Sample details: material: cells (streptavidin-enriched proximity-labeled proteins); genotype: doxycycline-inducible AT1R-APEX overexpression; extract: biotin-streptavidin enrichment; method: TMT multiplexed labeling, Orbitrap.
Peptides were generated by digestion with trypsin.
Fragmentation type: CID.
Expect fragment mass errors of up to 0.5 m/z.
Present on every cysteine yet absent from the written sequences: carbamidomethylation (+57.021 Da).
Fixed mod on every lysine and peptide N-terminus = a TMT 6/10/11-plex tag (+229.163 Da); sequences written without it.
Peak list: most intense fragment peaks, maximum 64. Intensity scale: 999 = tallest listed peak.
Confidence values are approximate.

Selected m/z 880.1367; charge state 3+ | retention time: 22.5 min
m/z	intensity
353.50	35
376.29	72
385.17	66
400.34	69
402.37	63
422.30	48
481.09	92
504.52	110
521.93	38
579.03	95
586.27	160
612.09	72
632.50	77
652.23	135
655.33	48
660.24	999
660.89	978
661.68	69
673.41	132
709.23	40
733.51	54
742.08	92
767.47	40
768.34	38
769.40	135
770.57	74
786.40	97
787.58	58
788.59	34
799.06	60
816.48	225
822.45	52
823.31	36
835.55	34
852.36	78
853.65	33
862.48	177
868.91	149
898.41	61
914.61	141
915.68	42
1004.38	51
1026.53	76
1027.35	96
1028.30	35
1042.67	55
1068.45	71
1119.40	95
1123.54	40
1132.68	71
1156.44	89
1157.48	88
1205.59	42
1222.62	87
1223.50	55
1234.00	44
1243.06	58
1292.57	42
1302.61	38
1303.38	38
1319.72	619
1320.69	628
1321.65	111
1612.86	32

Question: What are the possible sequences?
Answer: GDALSLQQNYPPVQEHQQK
Probability correct: 99%

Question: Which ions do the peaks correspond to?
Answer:
376.29 → y1
402.37 → b2
504.52 → y2
579.03 → b9++
586.27 → b4
632.50 → y3
655.33 → b5-H2O
660.24 → b10++ or y9++
673.41 → b5
742.08 → y10++
769.40 → y4
770.57 → y4 M+1
786.40 → b6
787.58 → b6 M+1
799.06 → y11++
898.41 → y5
914.61 → b7
915.68 → b7 M+1
1026.53 → y6
1027.35 → y15++
1042.67 → b8
1119.40 → y17++
1156.44 → b9
1205.59 → y8-NH3
1222.62 → y8
1223.50 → y8 M+1
1319.72 → y9 or b10
1612.86 → b13